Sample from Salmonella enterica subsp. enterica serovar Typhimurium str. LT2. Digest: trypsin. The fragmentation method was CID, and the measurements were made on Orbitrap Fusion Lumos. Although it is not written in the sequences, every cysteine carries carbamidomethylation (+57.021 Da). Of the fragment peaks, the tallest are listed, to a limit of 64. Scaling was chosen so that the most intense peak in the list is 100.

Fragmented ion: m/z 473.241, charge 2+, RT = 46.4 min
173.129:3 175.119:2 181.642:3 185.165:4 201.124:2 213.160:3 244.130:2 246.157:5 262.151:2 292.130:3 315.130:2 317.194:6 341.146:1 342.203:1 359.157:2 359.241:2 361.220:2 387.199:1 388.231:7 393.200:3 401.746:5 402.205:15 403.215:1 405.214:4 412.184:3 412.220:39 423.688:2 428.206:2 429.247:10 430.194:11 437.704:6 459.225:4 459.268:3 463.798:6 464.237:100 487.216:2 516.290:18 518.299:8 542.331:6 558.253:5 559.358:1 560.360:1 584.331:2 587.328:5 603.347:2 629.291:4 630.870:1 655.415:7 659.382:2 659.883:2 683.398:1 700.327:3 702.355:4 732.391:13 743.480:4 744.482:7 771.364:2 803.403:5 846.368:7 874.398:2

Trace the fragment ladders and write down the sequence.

Precursor at m/z 473.241 and 2+, hence neutral mass 944.467 Da.

We read the y series from the C-terminus, starting from water plus a proton (19.018):
y1 175.119: +156.101 = R
y2 246.157: +71.038 = A
y3 317.194: +71.037 = A
y4 388.231: +71.037 = A
y5 459.268: +71.037 = A
y6 516.290: +57.022 = G
y7 587.328: +71.038 = A
y8 702.355: +115.027 = D
y9 803.403: +101.048 = T
MH+ minus the last y ion: 142.07 = perhaps A + A

From a start of one proton (1.007), the b ions read from the N-terminal end:
b? 244.130: +243.123 = possibly D + K, or R + S (order not shown)
b? 359.157: +115.027 = D
b? 430.194: +71.037 = A
b? 487.216: +57.022 = G
b? 558.253: +71.037 = A
b? 629.291: +71.038 = A
b? 700.327: +71.036 = A
b? 771.364: +71.037 = A
MH+ less water exceeds the last b ion by 156.10, corresponding to R

The steps fix [gap 142.07]TDAGAAAAR, where a mass stands for residues that they leave open.

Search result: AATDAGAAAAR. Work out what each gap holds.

142.07 Da is AA, whose residues add up to 142.074.
Its calculated mass is 944.468 Da, and the precursor gives 944.467.

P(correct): 0.99
Fragment matches:
  175.119 y_1
  244.130 b_3
  246.157 y_2
  315.130 int DAGA
  317.194 y_3
  341.146 b_4-H2O
  359.157 b_4
  388.231 y_4
  393.200 y_9-H2O++
  402.205 y_9++
  412.184 b_5-H2O
  430.194 b_5
  459.225 a_6
  459.268 y_5
  464.237 prec-H2O++
  487.216 b_6
  516.290 y_6
  558.253 b_7
  587.328 y_7
  629.291 b_8
  700.327 b_9
  702.355 y_8
  771.364 b_10
  803.403 y_9